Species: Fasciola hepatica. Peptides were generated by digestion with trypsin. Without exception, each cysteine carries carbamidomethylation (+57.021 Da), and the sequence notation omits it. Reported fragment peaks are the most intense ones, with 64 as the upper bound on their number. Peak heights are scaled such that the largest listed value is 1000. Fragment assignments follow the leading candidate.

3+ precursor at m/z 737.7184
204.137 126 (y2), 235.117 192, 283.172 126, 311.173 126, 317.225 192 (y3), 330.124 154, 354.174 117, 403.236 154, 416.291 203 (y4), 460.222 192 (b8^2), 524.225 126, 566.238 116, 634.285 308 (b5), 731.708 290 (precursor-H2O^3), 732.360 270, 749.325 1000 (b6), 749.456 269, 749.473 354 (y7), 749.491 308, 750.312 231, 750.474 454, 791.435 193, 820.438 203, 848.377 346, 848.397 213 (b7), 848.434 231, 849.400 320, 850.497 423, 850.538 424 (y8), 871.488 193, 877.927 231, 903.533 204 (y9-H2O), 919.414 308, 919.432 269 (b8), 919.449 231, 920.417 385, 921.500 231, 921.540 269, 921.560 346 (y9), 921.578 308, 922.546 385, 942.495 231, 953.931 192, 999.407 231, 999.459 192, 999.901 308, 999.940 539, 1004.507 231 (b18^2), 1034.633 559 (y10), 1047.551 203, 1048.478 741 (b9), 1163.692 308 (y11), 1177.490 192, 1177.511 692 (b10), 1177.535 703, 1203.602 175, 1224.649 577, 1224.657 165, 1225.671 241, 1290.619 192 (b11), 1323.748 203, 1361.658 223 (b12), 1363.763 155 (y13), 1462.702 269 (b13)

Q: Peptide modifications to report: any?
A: No modifications to list.

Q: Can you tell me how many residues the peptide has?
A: 20 residues.

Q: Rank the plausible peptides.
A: NRTFDDVAEELATPHVVLGK (very likely)

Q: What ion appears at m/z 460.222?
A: For m/z 460.222, the assignment is b8^2: the first 8 residues (NRTFDDVA), charge 2+.

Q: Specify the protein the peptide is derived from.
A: Glucose transporter (D915_005316, A0A2H1CBH2), residues 460 to 479.

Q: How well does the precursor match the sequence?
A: Calc. m/z 737.7183, error +0.1 ppm.